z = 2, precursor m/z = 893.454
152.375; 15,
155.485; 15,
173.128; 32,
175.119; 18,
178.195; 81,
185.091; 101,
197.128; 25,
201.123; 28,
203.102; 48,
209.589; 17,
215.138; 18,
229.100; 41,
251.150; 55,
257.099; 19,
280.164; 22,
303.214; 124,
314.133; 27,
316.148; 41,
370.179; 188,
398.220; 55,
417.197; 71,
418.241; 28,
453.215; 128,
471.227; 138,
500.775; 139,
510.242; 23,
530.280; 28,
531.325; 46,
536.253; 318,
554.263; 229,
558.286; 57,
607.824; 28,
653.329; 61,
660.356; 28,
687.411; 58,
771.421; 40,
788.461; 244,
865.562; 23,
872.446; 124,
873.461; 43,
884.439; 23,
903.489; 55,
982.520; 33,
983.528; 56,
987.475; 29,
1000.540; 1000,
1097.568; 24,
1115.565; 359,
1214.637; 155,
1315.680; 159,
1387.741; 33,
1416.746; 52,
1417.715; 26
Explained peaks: 303.214 -> y2 | 418.241 -> y3 | 531.325 -> y4 | 687.411 -> y6 | 788.461 -> y7 | 903.489 -> y8 | 1000.540 -> y9 | 500.775 -> y9^2 | 1115.565 -> y10 | 558.286 -> y10^2 | 1214.637 -> y11 | 607.824 -> y11^2 | 1315.680 -> y12 | 257.099 -> b2 | 370.179 -> b3 | 471.227 -> b4 | 1097.568 -> y10-H2O | 453.215 -> b4-H2O | 554.263 -> b5-H2O | 653.329 -> b6-H2O | 229.100 -> a2 | 173.128 -> internal-TV-CO | 185.091 -> internal-TT-H2O | 197.128 -> internal-LT-H2O | 201.123 -> internal-TV | 203.102 -> internal-TT | 215.138 -> internal-LT | 314.133 -> internal-PDT | 316.148 -> internal-TVD | 417.197 -> internal-TTVD
Top hit: C(pyrocam)ILTTVDPDTGVIDRK (75%)
Neutral mass: 1784.893 Da

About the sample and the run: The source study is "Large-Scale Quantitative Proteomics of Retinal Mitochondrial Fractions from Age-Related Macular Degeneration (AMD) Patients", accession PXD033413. The specimen is from Homo sapiens. Conditions of this sample: material: retinal pigment epithelium, organelle-enriched fraction; clinical group: no AMD (Minnesota Grading System stage 1). Proteins were cut into peptides with trypsin. Instrument = Orbitrap Fusion Lumos.